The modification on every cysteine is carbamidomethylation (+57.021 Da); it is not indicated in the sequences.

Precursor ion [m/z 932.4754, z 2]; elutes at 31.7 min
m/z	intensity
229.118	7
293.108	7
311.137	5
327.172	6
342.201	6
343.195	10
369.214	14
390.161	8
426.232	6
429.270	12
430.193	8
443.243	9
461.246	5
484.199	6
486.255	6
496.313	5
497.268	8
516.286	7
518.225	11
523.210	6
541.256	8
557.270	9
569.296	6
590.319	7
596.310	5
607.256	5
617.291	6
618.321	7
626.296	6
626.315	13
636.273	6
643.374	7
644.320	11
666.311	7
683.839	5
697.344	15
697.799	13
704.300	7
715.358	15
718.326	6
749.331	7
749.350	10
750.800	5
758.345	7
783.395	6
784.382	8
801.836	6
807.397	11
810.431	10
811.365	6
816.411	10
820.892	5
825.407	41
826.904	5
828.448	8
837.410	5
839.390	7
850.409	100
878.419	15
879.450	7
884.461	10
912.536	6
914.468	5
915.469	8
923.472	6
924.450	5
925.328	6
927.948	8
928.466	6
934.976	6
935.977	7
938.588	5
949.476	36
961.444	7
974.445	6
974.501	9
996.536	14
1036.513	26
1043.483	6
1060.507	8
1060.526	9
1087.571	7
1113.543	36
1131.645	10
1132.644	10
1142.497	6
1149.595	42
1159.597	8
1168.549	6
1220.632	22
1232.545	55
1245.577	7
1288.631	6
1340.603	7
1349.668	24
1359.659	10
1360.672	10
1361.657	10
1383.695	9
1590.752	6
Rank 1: TIQTAEALSVPYEQWK
Estimated confidence: very high
Modifications: none | Molecular formula: C85H130N20O27 | Theoretical neutral mass: 1862.9414 Da | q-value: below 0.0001 | From protein: 6-phosphofructo-2-kinase/fructose-2,6-bisphosphatase 4 (Pfkfb4, Q6DTY7) | Residues: 307-322 | Taxon: Mus musculus
Identified fragments: b3 at 343.20 | b4-H2O at 426.23 | internal QTAE at 430.19 | y3 at 461.25 | b5-H2O at 497.27 | internal PYEQ at 518.23 | b6-H2O at 626.32 | b6 at 644.32 | b7-H2O at 697.34 | internal PYEQW at 704.30 | b7 at 715.36 | b8-H2O at 810.43 | y14-H2O++ at 816.41 | y14++ at 825.41 | b8 at 828.45 | y6 at 850.41 | b9 at 915.47 | parent-H2O++ at 923.47 | y7 at 949.48 | b10-H2O at 996.54 | y8 at 1036.51 | y9 at 1149.60 | y10 at 1220.63 | y11 at 1349.67

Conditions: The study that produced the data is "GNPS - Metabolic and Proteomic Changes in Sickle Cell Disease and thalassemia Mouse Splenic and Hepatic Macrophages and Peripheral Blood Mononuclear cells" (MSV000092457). Taxon: Mus musculus. Sample details: material: spleen macrophages; health: beta-thalassemia; genotype: Hbbth3/+ (heterozygous beta1/beta2 globin deletion). The protease here was trypsin. Instrument of acquisition: timsTOF Pro 2.